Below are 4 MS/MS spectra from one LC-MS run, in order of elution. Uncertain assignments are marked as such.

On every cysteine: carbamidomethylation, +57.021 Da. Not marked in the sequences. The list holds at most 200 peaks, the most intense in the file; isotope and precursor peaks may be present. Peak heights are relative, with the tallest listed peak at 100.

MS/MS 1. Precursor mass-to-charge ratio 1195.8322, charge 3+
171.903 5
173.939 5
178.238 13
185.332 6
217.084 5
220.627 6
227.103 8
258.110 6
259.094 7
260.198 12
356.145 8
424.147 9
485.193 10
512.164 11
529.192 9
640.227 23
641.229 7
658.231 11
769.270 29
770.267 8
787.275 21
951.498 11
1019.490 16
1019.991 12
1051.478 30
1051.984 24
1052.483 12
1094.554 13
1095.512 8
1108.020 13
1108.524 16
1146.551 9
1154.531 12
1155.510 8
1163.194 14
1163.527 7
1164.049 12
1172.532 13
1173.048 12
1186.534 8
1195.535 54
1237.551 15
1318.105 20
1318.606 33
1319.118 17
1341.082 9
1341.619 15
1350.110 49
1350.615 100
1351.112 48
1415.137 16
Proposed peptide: ESES[Phospho]DQEPEEEIGM[Oxidation]TSEKNDETESTETSVLK isolated at M+2
Certainty: leaning
Not ruled out: ES[Phospho]ESDQEPEEEIGM[Oxidation]TSEKNDETESTETSVLK isolated at M+2, doubtful
The doubt is over which residue is modified.
Protein's organism: Mus musculus
Identified fragments (top candidate): 217.084 b2, 260.198 y2, 356.145 EPE internal, 658.231 b6-H3PO4, 787.275 b7-H3PO4, 1051.478 y19 2+, 1051.984 y19 2+ isotope, 1052.483 y19 2+ 2nd isotope, 1094.554 y10, 1108.020 y20 2+, 1108.524 y20 2+ isotope, 1172.532 y21 2+, 1318.105 y24-CH4SO 2+, 1318.606 y24-CH4SO 2+ isotope, 1319.118 y24-CH4SO 2+ 2nd isotope, 1350.110 y24 2+, 1350.615 y24 2+ isotope, 1351.112 y24 2+ 2nd isotope

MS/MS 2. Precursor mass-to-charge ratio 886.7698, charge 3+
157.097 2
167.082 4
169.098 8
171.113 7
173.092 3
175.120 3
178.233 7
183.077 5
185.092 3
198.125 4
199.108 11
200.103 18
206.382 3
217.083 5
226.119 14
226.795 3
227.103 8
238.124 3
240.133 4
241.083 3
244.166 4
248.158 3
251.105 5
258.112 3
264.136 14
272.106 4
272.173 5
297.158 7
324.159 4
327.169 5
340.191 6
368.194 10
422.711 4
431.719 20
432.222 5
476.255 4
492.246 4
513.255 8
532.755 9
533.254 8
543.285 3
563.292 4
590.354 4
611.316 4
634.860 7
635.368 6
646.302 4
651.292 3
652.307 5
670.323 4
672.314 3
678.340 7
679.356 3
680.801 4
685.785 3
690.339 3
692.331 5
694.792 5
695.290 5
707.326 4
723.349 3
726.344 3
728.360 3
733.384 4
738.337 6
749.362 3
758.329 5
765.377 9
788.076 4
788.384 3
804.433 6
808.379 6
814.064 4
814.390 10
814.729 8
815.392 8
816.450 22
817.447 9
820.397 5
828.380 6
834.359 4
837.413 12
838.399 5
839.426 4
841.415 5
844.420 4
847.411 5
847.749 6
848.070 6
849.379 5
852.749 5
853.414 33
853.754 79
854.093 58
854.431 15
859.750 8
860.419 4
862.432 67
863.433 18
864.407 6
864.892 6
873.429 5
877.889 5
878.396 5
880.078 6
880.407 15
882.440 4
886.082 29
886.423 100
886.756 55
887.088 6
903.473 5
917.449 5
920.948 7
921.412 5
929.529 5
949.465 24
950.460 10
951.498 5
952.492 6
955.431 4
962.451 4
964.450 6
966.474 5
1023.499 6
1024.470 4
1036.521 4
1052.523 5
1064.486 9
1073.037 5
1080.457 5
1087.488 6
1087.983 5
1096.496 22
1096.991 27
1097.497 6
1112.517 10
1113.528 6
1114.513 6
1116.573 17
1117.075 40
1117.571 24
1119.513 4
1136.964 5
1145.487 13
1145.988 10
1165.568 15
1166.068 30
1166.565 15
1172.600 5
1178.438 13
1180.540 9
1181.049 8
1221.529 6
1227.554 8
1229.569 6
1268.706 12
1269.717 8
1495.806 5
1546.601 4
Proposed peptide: TPQPCSRPAS[Phospho]PEPELLPELDSKK isolated at M+2
Certainty: leaning
Not ruled out: TPQPCS[Phospho]RPASPEPELLPELDSKK isolated at M+2, doubtful
The doubt is over which residue is modified.
Protein's organism: Mus musculus
Identified fragments (top candidate): 171.113 a2, 199.108 b2, 327.169 b3, 532.755 b10-H3PO4 2+, 533.254 b10-H3PO4 2+ isotope, 590.354 y5, 634.860 y11 2+, 685.785 b12-H2O 2+, 694.792 b12 2+, 695.290 b12 2+ isotope, 816.450 y7, 817.447 y7 isotope, 880.078 p-H2O 3+, 880.407 p-NH3 3+, 929.529 y8, 1064.486 b10-H3PO4, 1116.573 y20-H3PO4 2+, 1117.075 y20-H3PO4 2+ isotope, 1117.571 y20-H3PO4 2+ 2nd isotope, 1165.568 y20 2+, 1166.068 y20 2+ isotope, 1166.565 y20 2+ 2nd isotope, 1229.569 y21 2+, 1268.706 y11, 1269.717 y11 isotope

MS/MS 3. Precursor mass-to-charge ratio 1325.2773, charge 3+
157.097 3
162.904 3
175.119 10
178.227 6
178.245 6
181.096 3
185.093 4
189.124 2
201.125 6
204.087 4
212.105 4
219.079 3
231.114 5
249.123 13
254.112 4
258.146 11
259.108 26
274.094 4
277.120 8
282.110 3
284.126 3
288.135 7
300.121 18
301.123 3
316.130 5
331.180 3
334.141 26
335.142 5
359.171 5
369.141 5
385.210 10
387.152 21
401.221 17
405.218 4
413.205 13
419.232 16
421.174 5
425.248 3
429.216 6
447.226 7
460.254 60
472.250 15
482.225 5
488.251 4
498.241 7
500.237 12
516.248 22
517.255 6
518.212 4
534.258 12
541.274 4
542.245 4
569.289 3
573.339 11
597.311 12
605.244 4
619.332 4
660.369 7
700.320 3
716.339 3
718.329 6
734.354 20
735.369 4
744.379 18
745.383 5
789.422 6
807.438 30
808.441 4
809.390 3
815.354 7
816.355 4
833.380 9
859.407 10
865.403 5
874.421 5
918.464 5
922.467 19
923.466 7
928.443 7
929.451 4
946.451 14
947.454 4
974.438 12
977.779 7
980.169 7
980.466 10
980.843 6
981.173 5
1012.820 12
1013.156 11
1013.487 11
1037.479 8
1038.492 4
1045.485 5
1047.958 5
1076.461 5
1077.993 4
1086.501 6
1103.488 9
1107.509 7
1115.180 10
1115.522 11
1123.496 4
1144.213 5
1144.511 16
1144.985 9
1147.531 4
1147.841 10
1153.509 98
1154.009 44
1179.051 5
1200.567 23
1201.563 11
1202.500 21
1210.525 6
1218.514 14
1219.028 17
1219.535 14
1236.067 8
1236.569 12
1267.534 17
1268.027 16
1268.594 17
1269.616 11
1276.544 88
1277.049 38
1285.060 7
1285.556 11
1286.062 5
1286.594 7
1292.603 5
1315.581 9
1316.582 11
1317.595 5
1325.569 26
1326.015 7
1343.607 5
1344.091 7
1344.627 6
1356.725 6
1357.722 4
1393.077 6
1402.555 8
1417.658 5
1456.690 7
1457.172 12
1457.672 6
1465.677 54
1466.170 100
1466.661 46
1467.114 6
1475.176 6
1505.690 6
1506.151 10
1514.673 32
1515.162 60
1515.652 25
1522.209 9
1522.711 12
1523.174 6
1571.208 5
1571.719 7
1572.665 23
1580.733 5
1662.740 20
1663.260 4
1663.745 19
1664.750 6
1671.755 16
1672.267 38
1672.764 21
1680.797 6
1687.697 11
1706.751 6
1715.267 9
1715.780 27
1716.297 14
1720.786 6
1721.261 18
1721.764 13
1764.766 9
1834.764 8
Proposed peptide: EFGISPSDIPFSQGGGSRPDLS[Phospho]PSYDYDDFSPSITR
Certainty: leaning
Not ruled out: EFGISPSDIPFSQGGGS[Phospho]RPDLSPSYDYDDFSPSITR, doubtful
The doubt is over which residue is modified.
Protein's organism: Mus musculus
Identified fragments (top candidate): 157.097 SP-CO internal, 175.119 y1, 185.093 SP internal, 201.125 IS internal, 249.123 a2, 258.146 GIS internal, 259.108 b2-H2O, 277.120 b2, 282.110 PSD-H2O internal, 300.121 PSD internal, 301.123 PSD internal isotope, 316.130 b3-H2O, 334.141 b3, 335.142 b3 isotope, 385.210 ISPS internal, 387.152 SPSD internal, 405.218 FGIS internal, 413.205 PSDI internal, 419.232 a4, 429.216 b4-H2O, 447.226 b4, 516.248 b5-H2O, 517.255 b5-H2O isotope, 534.258 b5, 573.339 y5, 660.369 y6, 700.320 b7-H2O, 718.329 b7, 789.422 y7-H2O, 807.438 y7, 808.441 y7 isotope, 815.354 b8-H2O, 816.355 b8-H2O isotope, 833.380 b8, 918.464 a9, 922.467 y8, 923.466 y8 isotope, 928.443 b9-H2O, 929.451 b9-H2O isotope, 946.451 b9, 947.454 b9 isotope, 1037.479 y9, 1107.509 b22-H3PO4 2+, 1147.531 b22-H2O 2+, 1179.051 y21-H3PO4 2+, 1200.567 y10, 1201.563 y10 isotope, 1236.067 y23-H3PO4 2+, 1236.569 y23-H3PO4 2+ isotope, 1276.544 y23-NH3 2+, 1277.049 y23-NH3 2+ isotope, 1285.060 y23 2+, 1285.556 y23 2+ isotope, 1286.062 y23 2+ 2nd isotope, 1292.603 p-H3PO4 3+, 1315.581 y11, 1316.582 y11 isotope, 1317.595 y11 2nd isotope, 1343.607 y25-H3PO4 2+, 1465.677 y27-H3PO4 2+, 1466.170 y27-H3PO4 2+ isotope, 1466.661 y27-H3PO4 2+ 2nd isotope, 1506.151 y27-NH3 2+, 1514.673 y27 2+, 1515.162 y27 2+ isotope, 1515.652 y27 2+ 2nd isotope, 1522.209 y28-H3PO4 2+, 1522.711 y28-H3PO4 2+ isotope, 1571.208 y28 2+, 1571.719 y28 2+ isotope, 1662.740 y14, 1663.745 y14 isotope, 1664.750 y14 2nd isotope, 1671.755 y31-H3PO4 2+, 1672.267 y31-H3PO4 2+ isotope, 1672.764 y31-H3PO4 2+ 2nd isotope, 1715.267 y32-H3PO4 2+, 1715.780 y32-H3PO4 2+ isotope, 1720.786 y31 2+

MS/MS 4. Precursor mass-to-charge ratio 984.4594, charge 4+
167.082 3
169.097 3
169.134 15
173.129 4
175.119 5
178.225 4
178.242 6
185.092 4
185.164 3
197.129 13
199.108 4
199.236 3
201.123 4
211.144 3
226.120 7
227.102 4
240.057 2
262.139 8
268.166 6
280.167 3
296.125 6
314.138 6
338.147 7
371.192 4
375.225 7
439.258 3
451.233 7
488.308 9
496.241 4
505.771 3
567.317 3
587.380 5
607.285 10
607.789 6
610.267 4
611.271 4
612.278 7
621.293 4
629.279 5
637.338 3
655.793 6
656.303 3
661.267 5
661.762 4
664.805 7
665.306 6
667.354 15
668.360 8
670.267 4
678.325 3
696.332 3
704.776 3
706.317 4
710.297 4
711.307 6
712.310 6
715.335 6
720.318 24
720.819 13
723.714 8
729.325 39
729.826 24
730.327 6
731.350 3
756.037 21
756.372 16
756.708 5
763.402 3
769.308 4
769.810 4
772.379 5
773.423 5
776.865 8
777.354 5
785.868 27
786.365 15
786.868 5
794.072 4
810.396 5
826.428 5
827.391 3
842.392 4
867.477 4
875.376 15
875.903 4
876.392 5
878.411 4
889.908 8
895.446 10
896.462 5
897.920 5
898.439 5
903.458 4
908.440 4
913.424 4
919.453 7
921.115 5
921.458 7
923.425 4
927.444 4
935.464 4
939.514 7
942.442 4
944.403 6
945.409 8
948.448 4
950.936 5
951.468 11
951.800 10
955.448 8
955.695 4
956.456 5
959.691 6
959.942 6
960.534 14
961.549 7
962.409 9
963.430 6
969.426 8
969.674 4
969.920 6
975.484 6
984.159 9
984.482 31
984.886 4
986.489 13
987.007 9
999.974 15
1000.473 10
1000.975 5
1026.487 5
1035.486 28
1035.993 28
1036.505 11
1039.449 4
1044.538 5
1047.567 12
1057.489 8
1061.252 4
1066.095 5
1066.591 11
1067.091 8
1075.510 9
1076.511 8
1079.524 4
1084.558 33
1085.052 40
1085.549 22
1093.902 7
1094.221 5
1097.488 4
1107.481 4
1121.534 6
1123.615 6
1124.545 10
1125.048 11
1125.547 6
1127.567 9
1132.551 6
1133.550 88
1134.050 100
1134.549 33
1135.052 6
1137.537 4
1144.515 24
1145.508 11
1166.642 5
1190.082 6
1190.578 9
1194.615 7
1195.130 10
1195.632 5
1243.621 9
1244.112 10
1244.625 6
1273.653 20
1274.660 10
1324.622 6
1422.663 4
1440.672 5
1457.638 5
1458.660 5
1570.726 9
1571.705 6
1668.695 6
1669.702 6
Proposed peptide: AEHICTYSLS[Phospho]PSELPVASVEKDS[Phospho]PESPFEVIIDK isolated at M+1
Certainty: leaning
Not ruled out: AEHICTYSLSPS[Phospho]ELPVASVEKDS[Phospho]PESPFEVIIDK isolated at M+1, doubtful; AEHICTYSLS[Phospho]PSELPVAS[Phospho]VEKDSPESPFEVIIDK isolated at M+1, doubtful
The doubt is over which residue is modified.
Protein's organism: Mus musculus
Identified fragments (top candidate): 167.082 PS-H2O internal, 169.134 PV-CO internal, 173.129 SL-CO internal, 185.092 PS internal, 197.129 PV internal, 199.108 PE-CO internal, 201.123 SL internal, 211.144 LP internal, 226.120 b4 2+, 227.102 PE internal, 262.139 y2, 268.166 PVA internal, 296.125 PSE-H2O internal, 314.138 PSE internal, 338.147 b3, 375.225 y3, 439.258 ELPV internal, 451.233 b4, 488.308 y4, 587.380 y5, 611.271 b5, 612.278 b5 isotope, 621.293 b11-H3PO4 2+, 637.338 y11 2+, 661.267 b11-H2O 2+, 664.805 b12-H3PO4 2+, 665.306 b12-H3PO4 2+ isotope, 670.267 b11 2+, 704.776 b12-H2O 2+, 712.310 b6, 729.325 b13-H3PO4 2+, 729.826 b13-H3PO4 2+ isotope, 730.327 b13-H3PO4 2+ 2nd isotope, 756.037 y20 3+, 756.372 y20 3+ isotope, 756.708 y20 3+ 2nd isotope, 769.308 b13-H2O 2+, 769.810 b13-H2O 2+ isotope, 785.868 b14-H3PO4 2+, 786.365 b14-H3PO4 2+ isotope, 786.868 b14-H3PO4 2+ 2nd isotope, 842.392 y14 2+, 875.376 b7, 897.920 y15-H2O 2+, 919.453 b17-H3PO4 2+, 944.403 b8-H2O, 945.409 b8-H2O isotope, 959.691 p-H3PO4 4+, 959.942 p-H3PO4 4+ isotope, 960.534 y8, 962.409 b8, 986.489 y18-H3PO4 2+, 999.974 y17 2+, 1000.473 y17 2+ isotope, 1000.975 y17 2+ 2nd isotope, 1026.487 y18-H2O 2+, 1035.486 y18 2+, 1035.993 y18 2+ isotope, 1047.567 y9, 1057.489 b9-H2O, 1075.510 b9, 1076.511 b9 isotope, 1084.558 y20-H3PO4 2+, 1085.052 y20-H3PO4 2+ isotope, 1085.549 y20-H3PO4 2+ 2nd isotope, 1124.545 y20-H2O 2+, 1125.048 y20-H2O 2+ isotope, 1125.547 y20-H2O 2+ 2nd isotope, 1133.550 y20 2+, 1134.050 y20 2+ isotope, 1134.549 y20 2+ 2nd isotope, 1135.052 y20 2+ 3rd isotope, 1144.515 b10-H3PO4, 1190.082 y21 2+, 1190.578 y21 2+ isotope, 1273.653 y11, 1274.660 y11 isotope, 1422.663 y12-H2O, 1440.672 y12, 1457.638 b13-H3PO4, 1570.726 b14-H3PO4, 1668.695 b14, 1669.702 b14 isotope

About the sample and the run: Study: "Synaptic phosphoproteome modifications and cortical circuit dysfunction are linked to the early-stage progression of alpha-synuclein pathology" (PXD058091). Species: Mus musculus. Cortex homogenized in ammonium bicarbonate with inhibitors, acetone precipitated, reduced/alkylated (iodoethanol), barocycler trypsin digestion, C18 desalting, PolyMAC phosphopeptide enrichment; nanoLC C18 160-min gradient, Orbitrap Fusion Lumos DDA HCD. The sample: strain: C57; material: sensorimotor cortex homogenate; treatment: alpha-synuclein preformed fibrils; time: 3 months post-injection; extract: phosphopeptide enrichment (PolyMAC). Digest: trypsin. The mass spectrometer used was Orbitrap Fusion Lumos, with HCD as the fragmentation method.